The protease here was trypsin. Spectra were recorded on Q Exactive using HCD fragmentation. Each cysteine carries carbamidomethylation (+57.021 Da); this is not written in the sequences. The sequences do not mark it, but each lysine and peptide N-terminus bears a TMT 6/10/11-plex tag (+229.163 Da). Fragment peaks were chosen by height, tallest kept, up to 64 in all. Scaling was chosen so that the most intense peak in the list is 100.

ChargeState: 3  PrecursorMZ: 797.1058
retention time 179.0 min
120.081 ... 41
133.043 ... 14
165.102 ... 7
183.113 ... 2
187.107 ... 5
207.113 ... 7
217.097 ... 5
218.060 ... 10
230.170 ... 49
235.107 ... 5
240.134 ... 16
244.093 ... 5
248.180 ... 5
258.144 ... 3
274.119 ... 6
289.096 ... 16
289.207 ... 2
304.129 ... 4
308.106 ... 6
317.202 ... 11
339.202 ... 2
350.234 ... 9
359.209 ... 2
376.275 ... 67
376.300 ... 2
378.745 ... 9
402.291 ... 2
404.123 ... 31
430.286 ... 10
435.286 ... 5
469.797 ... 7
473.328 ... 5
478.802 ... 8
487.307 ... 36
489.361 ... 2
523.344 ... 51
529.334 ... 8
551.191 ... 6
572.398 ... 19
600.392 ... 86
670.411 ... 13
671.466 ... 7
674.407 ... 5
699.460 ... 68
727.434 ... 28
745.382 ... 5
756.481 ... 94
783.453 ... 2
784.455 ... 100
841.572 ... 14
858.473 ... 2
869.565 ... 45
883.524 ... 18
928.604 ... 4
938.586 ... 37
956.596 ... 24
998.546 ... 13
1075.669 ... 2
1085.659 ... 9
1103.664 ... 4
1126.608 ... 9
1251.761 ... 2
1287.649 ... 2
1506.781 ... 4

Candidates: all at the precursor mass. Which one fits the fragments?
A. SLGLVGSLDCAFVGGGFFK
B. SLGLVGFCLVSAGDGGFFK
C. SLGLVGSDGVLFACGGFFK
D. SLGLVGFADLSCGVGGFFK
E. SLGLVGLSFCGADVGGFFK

Result: E, SLGLVGLSFCGADVGGFFK.

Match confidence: 99%
Explained peaks:
  376.275 y1
  523.344 y2
  670.411 y3
  727.434 y4
  784.455 y5
  883.524 y6
  998.546 y7
  1126.608 y9
  317.202 b1
  430.286 b2
  487.307 b3
  600.392 b4
  699.460 b5
  756.481 b6
  869.565 b7
  956.596 b8
  1103.664 b9
  1506.781 b13
  938.586 b8-H2O
  1085.659 b9-H2O
  289.207 a1
  402.291 a2
  572.398 a4
  671.466 a5
  841.572 a7
  928.604 a8
  1075.669 a9
  207.113 int SF-CO
  217.097 int SF-H2O
  218.060 int CG
  235.107 int SF
  240.134 int GLS-H2O
  244.093 int GAD
  258.144 int GLS
  289.096 int CGA
  308.106 int FC
  404.123 int CGAD
  120.081 imm F
  133.043 imm C(cam)
  230.170 whole tag